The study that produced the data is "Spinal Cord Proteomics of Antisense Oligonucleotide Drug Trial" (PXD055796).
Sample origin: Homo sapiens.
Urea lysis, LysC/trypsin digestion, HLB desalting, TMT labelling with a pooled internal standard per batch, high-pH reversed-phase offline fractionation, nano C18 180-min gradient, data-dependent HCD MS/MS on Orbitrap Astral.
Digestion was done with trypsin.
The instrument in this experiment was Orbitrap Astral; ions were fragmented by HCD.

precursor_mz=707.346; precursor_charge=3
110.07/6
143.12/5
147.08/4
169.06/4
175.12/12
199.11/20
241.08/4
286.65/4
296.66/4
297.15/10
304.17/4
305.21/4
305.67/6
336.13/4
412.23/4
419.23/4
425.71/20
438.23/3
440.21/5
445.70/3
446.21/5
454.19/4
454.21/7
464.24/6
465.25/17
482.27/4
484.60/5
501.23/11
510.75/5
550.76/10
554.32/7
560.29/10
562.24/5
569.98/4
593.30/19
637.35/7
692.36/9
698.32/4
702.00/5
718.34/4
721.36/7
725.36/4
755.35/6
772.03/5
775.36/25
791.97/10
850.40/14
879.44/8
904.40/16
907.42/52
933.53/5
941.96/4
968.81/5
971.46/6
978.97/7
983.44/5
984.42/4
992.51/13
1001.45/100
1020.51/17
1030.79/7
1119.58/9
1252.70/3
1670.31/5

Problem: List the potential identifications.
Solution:
* (tmtpro)-C(cam)QQEGLVPEGGVEEER | 99%

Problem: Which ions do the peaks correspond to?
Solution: y1 (175.12); y2 (304.17); whole tag (305.21); internal-PEGGV (440.21); b1 (465.25); y9^2 (501.23); y10^2 (550.76); y4 (562.24); b2 (593.30); y6 (718.34); b3 (721.36); y14-H2O^2 (755.35); y7 (775.36); b4 (850.40); y8 (904.40); b5 (907.42); y9-H2O (983.44); y9-NH3 (984.42); a6 (992.51); y9 (1001.45); b6 (1020.51); b7 (1119.58)

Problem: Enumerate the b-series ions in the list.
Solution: b1, b2, b3, b4, b5, b6 and b7.

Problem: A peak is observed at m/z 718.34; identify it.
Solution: m/z 718.34 is labelled y6, which refers to the last 6 residues (GVEEER), charge 1+.

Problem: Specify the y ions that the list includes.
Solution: y1, y2, y4, y6, y7, y8, y9 and y10.